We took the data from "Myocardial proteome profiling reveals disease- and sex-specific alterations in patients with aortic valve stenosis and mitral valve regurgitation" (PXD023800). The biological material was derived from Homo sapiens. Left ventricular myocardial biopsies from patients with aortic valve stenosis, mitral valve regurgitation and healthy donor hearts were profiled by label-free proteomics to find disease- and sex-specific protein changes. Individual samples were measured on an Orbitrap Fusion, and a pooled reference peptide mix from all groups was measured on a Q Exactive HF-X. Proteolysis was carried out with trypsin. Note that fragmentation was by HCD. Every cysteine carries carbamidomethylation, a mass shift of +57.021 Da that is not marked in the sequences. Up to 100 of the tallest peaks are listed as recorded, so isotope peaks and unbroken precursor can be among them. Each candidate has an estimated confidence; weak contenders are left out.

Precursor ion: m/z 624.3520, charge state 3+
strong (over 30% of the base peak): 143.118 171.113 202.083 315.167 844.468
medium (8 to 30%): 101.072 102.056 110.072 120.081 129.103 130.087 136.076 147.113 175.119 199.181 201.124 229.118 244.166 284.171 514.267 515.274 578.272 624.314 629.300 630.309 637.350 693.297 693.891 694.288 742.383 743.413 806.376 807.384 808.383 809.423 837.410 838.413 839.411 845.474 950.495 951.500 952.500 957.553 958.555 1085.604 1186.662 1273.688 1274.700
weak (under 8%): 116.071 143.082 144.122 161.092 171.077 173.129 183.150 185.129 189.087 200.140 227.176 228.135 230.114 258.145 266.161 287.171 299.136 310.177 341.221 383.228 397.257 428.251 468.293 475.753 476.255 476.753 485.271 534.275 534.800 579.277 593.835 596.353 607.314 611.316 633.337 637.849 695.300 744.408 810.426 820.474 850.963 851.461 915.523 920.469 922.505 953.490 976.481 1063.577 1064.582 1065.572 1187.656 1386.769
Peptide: AVSNLLSTQLTFQAIHK (99%)
Molecular formula: C84H139N23O25 | Theoretical neutral mass: 1870.0312 Da | Error: +1.6 ppm | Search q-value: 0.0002 | Source protein: cGMP-inhibited 3',5'-cyclic phosphodiesterase 3A (PDE3A, Q14432) | Observed mass: 1870.034 Da
Identified fragments: 147.113 [y1], 284.171 [y2], 397.257 [y3], 468.293 [y4], 596.353 [y5], 743.413 [y6], 844.468 [y7], 957.553 [y8], 1085.604 [y9], 1186.662 [y10], 593.835 [y10^2], 1273.688 [y11], 637.350 [y11^2], 1386.769 [y12], 693.891 [y12^2], 850.963 [y15^2], 171.113 [b2], 258.145 [b3], 485.271 [b5], 129.103 [y1-H2O], 130.087 [y1-NH3], 266.161 [y2-H2O], 534.800 [y9-NH3^2], 143.118 [a2], 315.167 [SNL internal], 341.221 [NLL internal], 428.251 [SNLL internal], 101.072 [immonium Q], 110.072 [immonium H], 120.081 [immonium F], 144.122 [a2 13C], 637.849 [y11^2 13C], 845.474 [y7 13C], 851.461 [y15^2 13C], 958.555 [y8 13C], 1187.656 [y10 13C], 1274.700 [y11 13C]